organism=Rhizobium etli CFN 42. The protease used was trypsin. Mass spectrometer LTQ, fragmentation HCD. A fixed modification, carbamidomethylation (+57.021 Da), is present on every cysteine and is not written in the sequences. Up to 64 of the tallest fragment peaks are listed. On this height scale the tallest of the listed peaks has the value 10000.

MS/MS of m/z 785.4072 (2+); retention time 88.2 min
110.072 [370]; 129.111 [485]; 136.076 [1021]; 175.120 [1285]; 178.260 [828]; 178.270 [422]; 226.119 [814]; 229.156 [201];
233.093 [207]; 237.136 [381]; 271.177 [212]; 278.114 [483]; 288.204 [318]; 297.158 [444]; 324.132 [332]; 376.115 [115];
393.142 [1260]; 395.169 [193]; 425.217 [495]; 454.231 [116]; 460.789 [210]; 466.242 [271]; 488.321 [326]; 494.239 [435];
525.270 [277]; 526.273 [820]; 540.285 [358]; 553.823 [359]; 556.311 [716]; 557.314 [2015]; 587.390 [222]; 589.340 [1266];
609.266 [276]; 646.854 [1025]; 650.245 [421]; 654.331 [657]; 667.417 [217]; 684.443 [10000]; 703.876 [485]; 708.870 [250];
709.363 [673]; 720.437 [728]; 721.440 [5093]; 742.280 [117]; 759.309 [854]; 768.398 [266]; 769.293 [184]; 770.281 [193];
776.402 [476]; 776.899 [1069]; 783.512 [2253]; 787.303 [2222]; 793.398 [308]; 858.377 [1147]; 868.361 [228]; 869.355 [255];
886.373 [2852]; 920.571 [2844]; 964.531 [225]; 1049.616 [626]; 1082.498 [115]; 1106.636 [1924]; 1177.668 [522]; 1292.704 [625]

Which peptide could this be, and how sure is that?
YNDAGEHVPVTVLR
Confidence: very high
Alternative assignments: none in contention

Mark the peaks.
imm H at 110.072, imm Y at 136.076, y1 at 175.120, internal HV at 237.136, y2-17 at 271.177, b2 at 278.114, y2 at 288.204, internal GEH at 324.132, b3-17 at 376.115, b3 at 393.142, internal AGEH at 395.169, y8^2 at 460.789, y4 at 488.321, y10^2 at 553.823, y5 at 587.390, y11^2 at 589.340, y12^2 at 646.854, b6 at 650.245, y6-17 at 667.417, y6 at 684.443, y13^2 at 703.876, a7 at 759.309, b7-18 at 769.293, b7-17 at 770.281, p-18^2 at 776.402, p-17^2 at 776.899, y7 at 783.512, b7 at 787.303, a8 at 858.377, b8-18 at 868.361, b8 at 886.373, y8 at 920.571, y9 at 1049.616, b10 at 1082.498, y10 at 1106.636, y11 at 1177.668, y12 at 1292.704

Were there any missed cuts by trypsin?
Missed sites: 0.

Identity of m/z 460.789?
The annotation at m/z 460.789 is y8^2, which stands for the last 8 residues (HVPVTVLR), charge 2+.